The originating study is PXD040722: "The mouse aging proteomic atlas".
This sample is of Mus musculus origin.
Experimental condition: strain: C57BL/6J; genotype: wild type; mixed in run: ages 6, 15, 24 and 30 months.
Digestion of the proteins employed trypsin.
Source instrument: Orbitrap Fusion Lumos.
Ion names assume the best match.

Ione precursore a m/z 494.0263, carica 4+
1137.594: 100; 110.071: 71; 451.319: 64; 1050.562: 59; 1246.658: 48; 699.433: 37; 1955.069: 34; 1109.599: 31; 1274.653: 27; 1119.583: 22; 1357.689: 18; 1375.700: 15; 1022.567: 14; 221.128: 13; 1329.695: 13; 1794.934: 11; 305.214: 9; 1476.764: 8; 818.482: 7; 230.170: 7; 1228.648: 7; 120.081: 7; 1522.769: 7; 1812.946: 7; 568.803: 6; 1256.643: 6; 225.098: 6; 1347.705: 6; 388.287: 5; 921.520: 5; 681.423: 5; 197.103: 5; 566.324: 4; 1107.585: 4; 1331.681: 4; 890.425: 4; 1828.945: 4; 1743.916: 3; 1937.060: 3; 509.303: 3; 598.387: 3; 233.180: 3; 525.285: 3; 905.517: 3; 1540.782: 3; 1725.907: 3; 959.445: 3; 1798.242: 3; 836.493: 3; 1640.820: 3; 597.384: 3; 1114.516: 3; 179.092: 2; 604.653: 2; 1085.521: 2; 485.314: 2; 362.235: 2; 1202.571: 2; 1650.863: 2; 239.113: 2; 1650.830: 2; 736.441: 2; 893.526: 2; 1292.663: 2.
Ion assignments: 451.319 y1 +K[TMTpro] | 598.387 y2 +F | 699.433 y3 +T | 836.493 y4 +H | 362.235 b1 +[TMTpro]-G | 509.303 b2 +F | 566.324 b3 +G | 736.441 b4 +R[Methyl] | 921.520 b7 +GGA | 1050.562 b8 +E | 1137.594 b9 +S | 1274.653 b10 +H | 1375.700 b11 +T | 1522.769 b12 +F | 681.423 y3-18 | 818.482 y4-18 | 905.517 y5-18 | 1119.583 b9-18 | 1256.643 b10-18 | 1357.689 b11-18 | 893.526 a7 | 1022.567 a8 | 1109.599 a9 | 1246.658 a10 | 1347.705 a11 | 197.103 internal-SH-28 | 225.098 internal-SH | 239.113 internal-HT | 110.071 Imm-H | 120.081 Imm-F | 305.214 whole tag
Possible identities: {"[TMTpro]-GFGR[Methyl]GGAESHTFK[TMTpro]": "strong, 90%"}
PTMs: a TMTpro tag on the N-terminus, methylation on R4 and a TMTpro tag on K13; Formula: C76[13C]14H139N21[15N]4O24; Calculated mass: 1972.0776 Da; Precursor mass error: -0.8 ppm; Cleavages seen: 10 of 12; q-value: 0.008; Measured neutral mass: 1972.076 Da; Residues whose order the peaks leave open: G5-A7